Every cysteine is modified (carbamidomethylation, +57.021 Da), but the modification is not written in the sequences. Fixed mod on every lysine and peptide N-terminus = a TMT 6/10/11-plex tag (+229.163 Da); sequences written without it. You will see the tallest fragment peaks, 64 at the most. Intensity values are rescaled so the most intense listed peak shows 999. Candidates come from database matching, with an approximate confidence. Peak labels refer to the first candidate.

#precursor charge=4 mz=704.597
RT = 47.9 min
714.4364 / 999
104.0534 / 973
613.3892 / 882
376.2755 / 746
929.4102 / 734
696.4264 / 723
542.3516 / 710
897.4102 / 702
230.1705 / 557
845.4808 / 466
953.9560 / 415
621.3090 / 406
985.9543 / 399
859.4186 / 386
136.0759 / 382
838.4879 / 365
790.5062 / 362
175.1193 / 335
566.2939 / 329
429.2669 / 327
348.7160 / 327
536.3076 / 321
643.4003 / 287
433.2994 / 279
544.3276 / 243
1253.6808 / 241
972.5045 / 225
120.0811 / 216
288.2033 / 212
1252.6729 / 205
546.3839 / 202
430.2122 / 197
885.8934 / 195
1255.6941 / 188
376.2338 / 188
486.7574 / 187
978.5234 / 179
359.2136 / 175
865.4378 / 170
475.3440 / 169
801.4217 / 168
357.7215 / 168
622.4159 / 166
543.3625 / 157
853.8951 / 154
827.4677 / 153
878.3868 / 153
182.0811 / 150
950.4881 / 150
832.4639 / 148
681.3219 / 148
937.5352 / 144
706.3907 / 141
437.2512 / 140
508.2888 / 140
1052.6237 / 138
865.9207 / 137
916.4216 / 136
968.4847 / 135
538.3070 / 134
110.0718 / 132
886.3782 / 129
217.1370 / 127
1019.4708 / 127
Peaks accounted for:
104.05  imm M
136.08  imm Y
175.12  y1
230.17  cleaved tag
429.27  b3
437.25  y3
542.35  b4
566.29  y4
613.39  b5
681.32  y5
696.43  b6-H2O
714.44  b6
827.47  b7-H2O
845.48  b7
853.90  y14-CH4SO++
885.89  y14++
897.41  y15-CH4SO++
929.41  y15++
953.96  y16-CH4SO++
985.95  y16++
First choice: AAGLATMISTMRPDIDNM[Oxidation]DEYVR, probability 70% or AAGLATMISTM[Oxidation]RPDIDNMDEYVR, probability 25%
Protein match: Splicing factor 3B subunit 1 (Sf3b1, G3V7T6) | Residues: 603-625

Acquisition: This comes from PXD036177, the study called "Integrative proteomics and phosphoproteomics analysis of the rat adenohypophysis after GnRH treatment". organism=Rattus norvegicus. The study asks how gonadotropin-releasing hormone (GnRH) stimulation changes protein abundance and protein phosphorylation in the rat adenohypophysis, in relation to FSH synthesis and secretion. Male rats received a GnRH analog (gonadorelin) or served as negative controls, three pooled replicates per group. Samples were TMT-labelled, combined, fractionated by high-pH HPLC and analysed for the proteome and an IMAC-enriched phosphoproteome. Sample conditions: material: adenohypophysis; multiplexed conditions: negative control and GnRH (gonadorelin) treated. Digestion: trypsin. The measurements used Q Exactive HF as the mass spectrometer and HCD for fragmentation.